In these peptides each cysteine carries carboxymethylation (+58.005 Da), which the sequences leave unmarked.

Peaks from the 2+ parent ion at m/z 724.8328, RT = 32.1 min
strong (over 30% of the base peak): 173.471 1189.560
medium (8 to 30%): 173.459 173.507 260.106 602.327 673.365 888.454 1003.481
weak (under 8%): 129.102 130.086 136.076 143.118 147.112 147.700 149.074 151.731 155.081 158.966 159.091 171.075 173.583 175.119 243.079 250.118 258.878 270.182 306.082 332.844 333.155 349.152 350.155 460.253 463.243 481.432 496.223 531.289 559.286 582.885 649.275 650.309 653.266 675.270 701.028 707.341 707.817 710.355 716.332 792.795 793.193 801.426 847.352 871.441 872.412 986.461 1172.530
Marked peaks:
- y1, 147.112
- y4, 460.253
- y5, 531.289
- y6, 602.327
- y7, 673.365
- y8, 801.426
- y9, 888.454
- y10, 1003.481
- y11, 1189.560
- b2, 260.106
- y1-H2O, 129.102
- y1-NH3, 130.086
- y10-NH3, 986.461
- y11-NH3, 1172.530
- y12-H2O^2+, 650.309
- b2-NH3, 243.079
- imm. W, 159.091
Proposed peptide: MQWDSQAAANAQK (very strong, 99%)
Mods: none
Theoretical neutral mass: 1447.6514 Da
Precursor mass error: -0.3 ppm
Share of listed intensity explained: 40%
Cleavages seen: 9 of 12
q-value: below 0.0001
Observed mass: 1447.651 Da
Stretches of unproven order: M1-Q2, N10-Q12

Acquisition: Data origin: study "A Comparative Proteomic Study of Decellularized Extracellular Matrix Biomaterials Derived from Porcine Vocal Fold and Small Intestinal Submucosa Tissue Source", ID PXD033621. The sample was taken from Sus scrofa. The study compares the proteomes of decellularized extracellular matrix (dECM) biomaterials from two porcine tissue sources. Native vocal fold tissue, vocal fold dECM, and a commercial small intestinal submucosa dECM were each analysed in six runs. The sample: material: vocal fold; treatment: native (not decellularized). The digest was prepared with trypsin. The instrument was Orbitrap Fusion.